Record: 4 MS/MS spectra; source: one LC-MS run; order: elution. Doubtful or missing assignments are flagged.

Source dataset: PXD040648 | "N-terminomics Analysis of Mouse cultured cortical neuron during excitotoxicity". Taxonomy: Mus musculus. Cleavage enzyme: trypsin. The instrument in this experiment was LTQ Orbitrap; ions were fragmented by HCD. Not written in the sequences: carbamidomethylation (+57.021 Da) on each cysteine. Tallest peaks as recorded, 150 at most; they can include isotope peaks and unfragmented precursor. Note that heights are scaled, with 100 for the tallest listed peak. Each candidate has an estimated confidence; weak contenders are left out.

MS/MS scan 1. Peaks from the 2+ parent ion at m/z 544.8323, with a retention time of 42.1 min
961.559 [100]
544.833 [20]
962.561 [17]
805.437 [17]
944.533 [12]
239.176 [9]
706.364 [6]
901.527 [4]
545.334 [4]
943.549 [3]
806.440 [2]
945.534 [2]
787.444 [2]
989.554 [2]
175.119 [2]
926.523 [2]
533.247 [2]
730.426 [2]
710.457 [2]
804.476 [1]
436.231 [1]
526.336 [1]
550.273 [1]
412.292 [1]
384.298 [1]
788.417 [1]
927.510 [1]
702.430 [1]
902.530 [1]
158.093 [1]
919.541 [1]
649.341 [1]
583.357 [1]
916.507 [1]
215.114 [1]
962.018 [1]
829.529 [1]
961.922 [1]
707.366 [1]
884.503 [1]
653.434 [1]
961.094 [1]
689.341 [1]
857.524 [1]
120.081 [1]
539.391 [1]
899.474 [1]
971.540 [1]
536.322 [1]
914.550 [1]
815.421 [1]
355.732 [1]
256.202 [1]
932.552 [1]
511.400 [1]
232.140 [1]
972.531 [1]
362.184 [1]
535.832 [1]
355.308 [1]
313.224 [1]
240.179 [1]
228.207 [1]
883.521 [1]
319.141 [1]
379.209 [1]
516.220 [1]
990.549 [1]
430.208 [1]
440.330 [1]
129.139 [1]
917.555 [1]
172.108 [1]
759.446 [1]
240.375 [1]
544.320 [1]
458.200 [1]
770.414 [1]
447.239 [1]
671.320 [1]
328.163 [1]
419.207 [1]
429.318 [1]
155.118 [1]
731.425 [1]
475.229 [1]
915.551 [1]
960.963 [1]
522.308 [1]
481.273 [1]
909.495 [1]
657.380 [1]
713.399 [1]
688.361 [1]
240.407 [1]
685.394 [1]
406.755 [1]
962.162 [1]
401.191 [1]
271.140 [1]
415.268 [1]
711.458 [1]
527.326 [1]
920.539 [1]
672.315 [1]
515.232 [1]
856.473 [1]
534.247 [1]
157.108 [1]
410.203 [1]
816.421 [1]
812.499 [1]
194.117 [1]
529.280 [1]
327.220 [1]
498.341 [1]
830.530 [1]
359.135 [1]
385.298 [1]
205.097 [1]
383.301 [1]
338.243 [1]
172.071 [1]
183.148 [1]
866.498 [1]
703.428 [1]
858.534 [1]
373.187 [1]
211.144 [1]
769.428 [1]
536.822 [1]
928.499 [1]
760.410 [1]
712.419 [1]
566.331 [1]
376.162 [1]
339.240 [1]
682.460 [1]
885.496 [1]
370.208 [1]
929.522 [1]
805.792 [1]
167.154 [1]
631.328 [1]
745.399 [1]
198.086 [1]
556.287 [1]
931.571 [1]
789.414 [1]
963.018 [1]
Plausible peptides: {"[Dimethyl]-VK[Dimethyl]VGVNGFGR": 0.90}
Marked peaks:
ion	m/z
y1 +R	175.119
y2 +G	232.140
y3 +F	379.209
y4 +G	436.231
y5 +N	550.273
y6 +V	649.341
y7 +G	706.364
y8 +V	805.437
y9 +K[Dimethyl]	961.559
b3 +[Dimethyl]-VK[Dimethyl]V	383.301
b5 +GV	539.391
b6 +N	653.434
b6^2	327.220
b7 +G	710.457
b7^2	355.732
b8 +F	857.524
b9 +G	914.550
y1-H2O	157.108
y1-NH3	158.093
y2-NH3	215.114
y3-NH3	362.184
y4-NH3	419.207
y5-NH3	533.247
y7-NH3	689.341
y9-NH3	944.533
a3	355.308
a5	511.400
a7	682.460
a8	829.529
p-H2O^2	535.832
p-NH3^2	536.322
p^2	544.833
int. NG	172.071
int. GF	205.097
int. K[Dimethyl]V-CO	228.207
int. K[Dimethyl]V	256.202
int. GVN	271.140
int. K[Dimethyl]VG	313.224
int. NGF	319.141
int. GVNG	328.163
int. VGVN	370.208
int. NGFG	376.162
int. K[Dimethyl]VGV	412.292
immonium F	120.081
y5-NH3 iso1	534.247
p-NH3^2 iso1	536.822
p^2 iso1	545.334
y7 iso1	707.366
b7 iso1	711.458
y8 iso1	806.440
a8 iso1	830.530
b8 iso1	858.534
b9 iso1	915.551
y9-NH3 iso1	945.534

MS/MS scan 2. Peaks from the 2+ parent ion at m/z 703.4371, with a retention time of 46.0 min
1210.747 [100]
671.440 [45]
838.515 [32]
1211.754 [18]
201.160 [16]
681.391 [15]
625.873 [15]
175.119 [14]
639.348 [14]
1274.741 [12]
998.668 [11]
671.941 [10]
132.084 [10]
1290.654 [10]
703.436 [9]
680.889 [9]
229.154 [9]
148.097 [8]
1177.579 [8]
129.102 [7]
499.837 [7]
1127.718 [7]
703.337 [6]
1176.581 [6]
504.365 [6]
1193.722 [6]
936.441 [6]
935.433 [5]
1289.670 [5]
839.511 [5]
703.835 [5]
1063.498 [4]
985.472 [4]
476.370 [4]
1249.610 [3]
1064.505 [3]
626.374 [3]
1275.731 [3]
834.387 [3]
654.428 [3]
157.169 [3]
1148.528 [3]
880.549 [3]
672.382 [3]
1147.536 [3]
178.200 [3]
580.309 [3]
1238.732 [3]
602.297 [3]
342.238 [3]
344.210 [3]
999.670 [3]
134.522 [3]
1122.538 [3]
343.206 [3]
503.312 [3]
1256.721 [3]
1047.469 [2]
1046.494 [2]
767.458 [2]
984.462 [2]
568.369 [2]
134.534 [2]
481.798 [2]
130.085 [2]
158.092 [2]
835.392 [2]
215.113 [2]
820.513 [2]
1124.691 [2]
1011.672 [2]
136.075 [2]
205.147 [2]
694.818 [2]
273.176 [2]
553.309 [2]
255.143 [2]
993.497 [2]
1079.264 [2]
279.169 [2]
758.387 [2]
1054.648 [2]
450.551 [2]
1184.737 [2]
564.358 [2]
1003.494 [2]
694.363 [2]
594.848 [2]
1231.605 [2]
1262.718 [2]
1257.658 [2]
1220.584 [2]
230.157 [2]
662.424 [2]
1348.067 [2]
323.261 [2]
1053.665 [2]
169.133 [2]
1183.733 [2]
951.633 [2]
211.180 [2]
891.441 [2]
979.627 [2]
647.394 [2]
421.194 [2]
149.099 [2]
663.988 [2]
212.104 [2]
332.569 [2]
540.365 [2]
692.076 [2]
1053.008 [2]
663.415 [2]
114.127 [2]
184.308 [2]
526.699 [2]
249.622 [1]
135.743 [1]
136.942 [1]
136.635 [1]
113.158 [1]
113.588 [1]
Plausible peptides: {"[Dimethyl:2H(4)]-VM[Oxidation]EK[Dimethyl:2H(4)]PSPLLVGR": 0.90}
Marked peaks:
ion	m/z
y1 +R	175.119
y6	654.428
y8 +PS	838.515
y9 +K[Dimethyl:2H(4)]	998.668
y9^2	499.837
y10 +E	1127.718
y10^2	564.358
y11 +M[Oxidation]	1274.741
b2 +[Dimethyl:2H(4)]-VM[Oxidation]	279.169
b4 +EK[Dimethyl:2H(4)]	568.369
b8^2	481.798
y1-NH3	158.092
y2-NH3	215.113
y8-H2O	820.513
y11-CH4SO	1210.747
y11-H2O	1256.721
b3-CH4SO	344.210
b4-CH4SO	504.365
b5-H2O	647.394
b9-CH4SO	1011.672
a4	540.365
p-CH4SO^2	671.440
p^2	703.436
p-CH4SO^2 iso1	671.941
y9 iso1	999.670
y11-CH4SO iso1	1211.754

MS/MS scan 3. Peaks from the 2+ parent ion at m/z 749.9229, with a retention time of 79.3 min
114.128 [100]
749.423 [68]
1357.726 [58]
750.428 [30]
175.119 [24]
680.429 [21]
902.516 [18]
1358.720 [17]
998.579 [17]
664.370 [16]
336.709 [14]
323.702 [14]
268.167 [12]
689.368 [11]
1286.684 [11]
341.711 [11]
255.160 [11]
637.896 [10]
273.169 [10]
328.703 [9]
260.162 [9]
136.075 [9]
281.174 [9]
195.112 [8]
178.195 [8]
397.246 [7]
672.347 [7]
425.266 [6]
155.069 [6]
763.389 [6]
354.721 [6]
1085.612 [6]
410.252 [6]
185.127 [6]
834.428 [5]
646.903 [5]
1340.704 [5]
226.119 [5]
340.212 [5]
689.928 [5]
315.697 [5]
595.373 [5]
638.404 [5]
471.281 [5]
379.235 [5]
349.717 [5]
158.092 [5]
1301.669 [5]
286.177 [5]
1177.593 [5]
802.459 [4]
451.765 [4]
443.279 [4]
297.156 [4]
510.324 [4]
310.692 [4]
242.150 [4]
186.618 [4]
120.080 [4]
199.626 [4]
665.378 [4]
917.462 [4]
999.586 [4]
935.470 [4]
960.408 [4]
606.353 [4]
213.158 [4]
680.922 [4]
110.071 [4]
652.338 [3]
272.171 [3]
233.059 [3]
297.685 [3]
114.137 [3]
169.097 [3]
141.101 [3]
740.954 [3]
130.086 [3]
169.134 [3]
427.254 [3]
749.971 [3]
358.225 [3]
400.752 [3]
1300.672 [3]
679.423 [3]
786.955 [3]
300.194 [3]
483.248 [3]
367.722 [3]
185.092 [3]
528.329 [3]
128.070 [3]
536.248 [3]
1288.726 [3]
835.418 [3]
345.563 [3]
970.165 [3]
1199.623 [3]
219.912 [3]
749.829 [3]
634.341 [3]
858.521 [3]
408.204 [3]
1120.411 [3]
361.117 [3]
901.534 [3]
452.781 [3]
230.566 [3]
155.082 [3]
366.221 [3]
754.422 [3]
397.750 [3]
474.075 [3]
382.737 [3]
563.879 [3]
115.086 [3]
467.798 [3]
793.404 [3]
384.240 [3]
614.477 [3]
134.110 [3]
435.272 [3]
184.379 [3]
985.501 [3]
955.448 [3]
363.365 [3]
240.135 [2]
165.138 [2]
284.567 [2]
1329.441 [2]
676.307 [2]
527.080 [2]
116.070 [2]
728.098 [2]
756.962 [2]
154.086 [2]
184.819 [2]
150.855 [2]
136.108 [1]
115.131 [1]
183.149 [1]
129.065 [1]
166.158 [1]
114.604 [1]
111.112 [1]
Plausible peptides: {"[Dimethyl]-LASNSPVLPQAFAR": 0.90}
Marked peaks:
ion	m/z
y1 +R	175.119
y6	689.368
y7 +L	802.459
y8 +V	901.534
y9 +P	998.579
y10 +S	1085.612
y12 +SN	1286.684
y13 +A	1357.726
b2 +[Dimethyl]-LA	213.158
b3 +S	300.194
y1-NH3	158.092
y6-NH3	672.347
y13-NH3	1340.704
a1	114.128
int. PQA	297.156
int. SPVL	397.246
immonium F	120.080
y9 iso1	999.586
y13 iso1	1358.720

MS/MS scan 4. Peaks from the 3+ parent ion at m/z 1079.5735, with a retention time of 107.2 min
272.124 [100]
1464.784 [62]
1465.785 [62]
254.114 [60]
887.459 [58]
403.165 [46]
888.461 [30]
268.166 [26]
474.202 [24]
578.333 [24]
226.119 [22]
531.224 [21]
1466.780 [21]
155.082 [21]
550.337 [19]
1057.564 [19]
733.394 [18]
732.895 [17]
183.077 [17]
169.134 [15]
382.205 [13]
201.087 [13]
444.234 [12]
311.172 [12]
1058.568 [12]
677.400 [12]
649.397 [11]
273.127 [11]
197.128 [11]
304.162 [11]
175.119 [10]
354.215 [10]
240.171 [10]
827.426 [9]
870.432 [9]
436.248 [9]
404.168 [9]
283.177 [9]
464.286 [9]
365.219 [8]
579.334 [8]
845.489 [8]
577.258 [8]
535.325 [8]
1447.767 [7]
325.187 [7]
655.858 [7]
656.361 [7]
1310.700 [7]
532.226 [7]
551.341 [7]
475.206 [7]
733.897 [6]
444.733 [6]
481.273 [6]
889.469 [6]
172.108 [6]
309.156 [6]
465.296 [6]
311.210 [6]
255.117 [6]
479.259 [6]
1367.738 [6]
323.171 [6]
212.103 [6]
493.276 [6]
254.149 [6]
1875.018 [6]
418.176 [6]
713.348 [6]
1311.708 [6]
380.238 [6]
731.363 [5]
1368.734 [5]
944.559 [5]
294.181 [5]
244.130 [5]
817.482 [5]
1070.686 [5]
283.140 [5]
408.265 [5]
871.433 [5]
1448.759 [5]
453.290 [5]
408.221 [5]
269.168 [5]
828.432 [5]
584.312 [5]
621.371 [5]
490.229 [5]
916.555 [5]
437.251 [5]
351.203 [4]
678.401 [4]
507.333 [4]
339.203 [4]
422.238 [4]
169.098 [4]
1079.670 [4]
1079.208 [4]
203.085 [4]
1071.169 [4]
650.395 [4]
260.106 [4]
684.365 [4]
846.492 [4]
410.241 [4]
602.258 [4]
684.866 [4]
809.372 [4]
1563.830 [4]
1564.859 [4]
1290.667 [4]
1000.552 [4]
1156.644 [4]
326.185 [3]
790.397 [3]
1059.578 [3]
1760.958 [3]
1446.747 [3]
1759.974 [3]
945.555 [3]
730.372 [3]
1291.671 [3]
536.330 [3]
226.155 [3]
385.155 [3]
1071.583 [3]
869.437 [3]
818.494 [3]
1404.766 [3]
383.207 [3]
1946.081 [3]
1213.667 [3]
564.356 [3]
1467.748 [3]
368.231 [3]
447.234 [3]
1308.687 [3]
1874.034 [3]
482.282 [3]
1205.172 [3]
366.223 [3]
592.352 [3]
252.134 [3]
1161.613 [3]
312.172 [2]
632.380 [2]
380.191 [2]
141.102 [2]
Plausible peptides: {"[Dimethyl]-ASAM[Oxidation]AGAGPAPGLPVAGGPVVPGPGVGIPGK[Dimethyl]SGEER": 0.40, "anything else": 0.60}
Marked peaks:
ion	m/z
y1 +R	175.119
y2 +E	304.162
y4 +GE	490.229
y5 +S	577.258
y6 +K[Dimethyl]	733.394
y7 +G	790.397
y8 +P	887.459
y8^2	444.234
y9 +I	1000.552
y10 +G	1057.564
y11 +V	1156.644
y12 +G	1213.667
y13 +P	1310.700
y13^2	655.858
y14 +G	1367.738
y14^2	684.365
y15 +P	1464.784
y15^2	732.895
y16 +V	1563.830
y18 +PV	1759.974
y20 +GG	1874.034
y8-H2O	869.437
y8-NH3	870.432
y15-H2O	1446.747
y15-NH3	1447.767
b2-H2O	169.098
int. GGP	212.103
int. AGP	226.119
int. PGP	252.134
int. GPV	254.149
int. PGL	268.166
int. GAGP	283.140
int. PGPG	309.156
int. GGPV	311.172
int. PGK[Dimethyl]	311.210
int. GPAP	323.171
int. PVAG	325.187
int. APGL	339.203
int. VPGP	351.203
int. PGLP	365.219
int. PGLPV	464.286
int. PVAGGP	479.259
int. PGLPVA	535.325
int. PGL iso1	269.168
int. PGLP iso1	366.223
y8^2 iso1	444.733
int. PGLPVA iso1	536.330
y13^2 iso1	656.361
y14^2 iso1	684.866
y8-NH3 iso1	871.433
y8 iso1	888.461
y8 iso2	889.469
y10 iso1	1058.568
y10 iso2	1059.578
y13 iso1	1311.708
y14 iso1	1368.734
y15-NH3 iso1	1448.759
y15 iso1	1465.785
y15 iso2	1466.780